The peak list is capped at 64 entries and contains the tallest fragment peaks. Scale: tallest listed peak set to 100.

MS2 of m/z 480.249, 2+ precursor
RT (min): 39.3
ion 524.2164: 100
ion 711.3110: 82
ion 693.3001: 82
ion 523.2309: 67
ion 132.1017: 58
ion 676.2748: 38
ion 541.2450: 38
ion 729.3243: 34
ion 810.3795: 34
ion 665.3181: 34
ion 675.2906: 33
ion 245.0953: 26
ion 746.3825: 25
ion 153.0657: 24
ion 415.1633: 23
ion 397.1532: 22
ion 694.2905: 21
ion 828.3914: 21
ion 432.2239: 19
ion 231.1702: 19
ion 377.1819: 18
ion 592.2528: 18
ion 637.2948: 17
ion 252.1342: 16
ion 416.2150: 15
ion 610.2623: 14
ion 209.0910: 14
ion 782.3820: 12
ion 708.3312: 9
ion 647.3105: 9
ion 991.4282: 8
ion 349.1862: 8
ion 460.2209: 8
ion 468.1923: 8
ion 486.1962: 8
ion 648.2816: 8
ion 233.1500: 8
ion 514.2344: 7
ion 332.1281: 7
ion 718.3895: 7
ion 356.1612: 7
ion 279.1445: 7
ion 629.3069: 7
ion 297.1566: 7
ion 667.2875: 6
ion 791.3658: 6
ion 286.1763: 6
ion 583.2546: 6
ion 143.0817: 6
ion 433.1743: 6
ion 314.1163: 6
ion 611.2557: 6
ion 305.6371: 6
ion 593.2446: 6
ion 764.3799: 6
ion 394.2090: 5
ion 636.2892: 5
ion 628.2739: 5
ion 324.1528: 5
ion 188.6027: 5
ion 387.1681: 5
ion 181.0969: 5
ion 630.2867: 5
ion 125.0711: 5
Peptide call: QPAPM(ox)STVL
Confidence: 99%
Molecular formula: C41H70N10O14S
Calculated mass: 958.4794 Da
Organism: Homo sapiens
Neutral mass: 958.483 Da
Residues the ladder does not order: Q1-A3
Labelled peaks: b_5-NH3 (524.2164) | b_7-H2O (711.3110) | b_5-H2O (523.2309) | y_1 (132.1017) | b_5 (541.2450) | b_7 (729.3243) | b_8-H2O (810.3795) | int PM(ox) (245.0953) | b_8 (828.3914) | y_2 (231.1702) | b_4-NH3 (377.1819) | b_6-H2O (610.2623) | b_2-NH3 (209.0910) | int PM(ox)S (332.1281) | b_3-H2O (279.1445) | b_3 (297.1566) | int PM(ox)ST (433.1743) | int PM(ox)S-H2O (314.1163) | b_6-NH3 (611.2557) | b_4 (394.2090) | b_6 (628.2739)

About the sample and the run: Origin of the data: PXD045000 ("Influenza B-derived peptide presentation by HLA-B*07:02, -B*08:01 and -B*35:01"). Biological source: Homo sapiens. Cryomilled cell lysis, HLA-I immunoaffinity purification with W6/32, acid elution, RP-HPLC fractionation pooled into 9 pools, iRT peptides spiked; DDA LC-MS/MS on Q Exactive Plus. Conditions of this sample: strain: C1R.B*35:01; material: B-lymphoblastoid cells; genotype: transfected with HLA-B*35:01; treatment: uninfected; extract: HLA class I peptides immunopurified with W6/32 antibody; fraction: pool 8. Digestion: none; peptides measured without protease treatment.